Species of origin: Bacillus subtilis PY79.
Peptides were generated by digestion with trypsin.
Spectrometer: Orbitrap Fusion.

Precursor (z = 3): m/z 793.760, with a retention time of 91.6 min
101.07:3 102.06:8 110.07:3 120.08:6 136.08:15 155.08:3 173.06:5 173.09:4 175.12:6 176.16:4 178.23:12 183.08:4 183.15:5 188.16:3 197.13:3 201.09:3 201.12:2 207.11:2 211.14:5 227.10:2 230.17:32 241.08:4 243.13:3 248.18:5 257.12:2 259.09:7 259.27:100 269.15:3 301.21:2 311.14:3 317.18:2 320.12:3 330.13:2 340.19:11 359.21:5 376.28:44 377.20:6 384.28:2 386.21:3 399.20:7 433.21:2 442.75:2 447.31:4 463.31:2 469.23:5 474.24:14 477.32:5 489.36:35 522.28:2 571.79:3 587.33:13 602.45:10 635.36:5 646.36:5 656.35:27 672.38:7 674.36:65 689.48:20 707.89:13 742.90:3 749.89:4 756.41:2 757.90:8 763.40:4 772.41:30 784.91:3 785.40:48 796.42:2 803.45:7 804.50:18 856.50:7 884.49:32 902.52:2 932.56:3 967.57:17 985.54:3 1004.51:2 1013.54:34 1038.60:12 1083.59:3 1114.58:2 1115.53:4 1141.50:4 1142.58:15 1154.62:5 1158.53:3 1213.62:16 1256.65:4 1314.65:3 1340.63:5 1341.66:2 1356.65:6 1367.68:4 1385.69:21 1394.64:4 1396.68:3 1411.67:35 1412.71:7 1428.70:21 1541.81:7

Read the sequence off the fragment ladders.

The uncharged mass of the precursor at m/z 793.760 (3+) is 2378.258 Da.

y series | from C-terminus | start H2O + H+ (19.018):
y1 376.28: +357.26 = K(+229.16)
y2 489.36: +113.08 = L/I
y3 602.45: +113.09 = L/I
y4 689.48: +87.03 = S
y5 804.50: +115.02 = D
y6 967.57: +163.07 = Y
y7 1038.60: +71.03 = A
Step from the last y ion to MH+: 1340.67 = an unassigned stretch

b series | from N-terminus | start H+ (1.007):
b1 359.21: +358.20 = E with the terminal +229.16
b2 474.24: +115.03 = D
b3 587.33: +113.09 = L/I
b4 674.36: +87.03 = S
b6 884.49: +210.13 = a gap, perhaps L/I + P
b7 1013.54: +129.05 = E
b8 1142.58: +129.04 = E
b9 1213.62: +71.04 = A
b11 1412.71: +199.09 = a gap, perhaps A + Q

The complement of y 1038.60 lies 128.05 from b 1213.62: Q

From these steps alone: (+229.16)-EDLS<210.13>EEAQAYDSLLK(+229.16). Each L may be isoleucine.

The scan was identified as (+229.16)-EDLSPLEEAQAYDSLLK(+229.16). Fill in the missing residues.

210.13: PL, 210.137 by calculation
The peptide's calculated mass is 2378.262 Da.

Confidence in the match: confident
Matched peaks:
- imm Q, 101.07
- imm E, 102.06
- imm Y, 136.08
- int EA-CO, 173.09
- int EA-H2O, 183.08
- int PL-CO, 183.15
- int EA, 201.09
- int LS, 201.12
- int PL, 211.14
- whole tag, 230.17
- int EE-H2O, 241.08
- int LE, 243.13
- int EE, 259.09
- int EEA, 330.13
- int PLE, 340.19
- b1, 359.21
- y1, 376.28
- int PLEE, 469.23
- b2, 474.24
- y2, 489.36
- b3, 587.33
- y3, 602.45
- a4, 646.36
- b4-H2O, 656.35
- b4, 674.36
- y4, 689.48
- y5, 804.50
- a6, 856.50
- b6, 884.49
- y6, 967.57
- a7, 985.54
- b7, 1013.54
- y7, 1038.60
- a8, 1114.58
- b8, 1142.58
- b9, 1213.62
- b11, 1412.71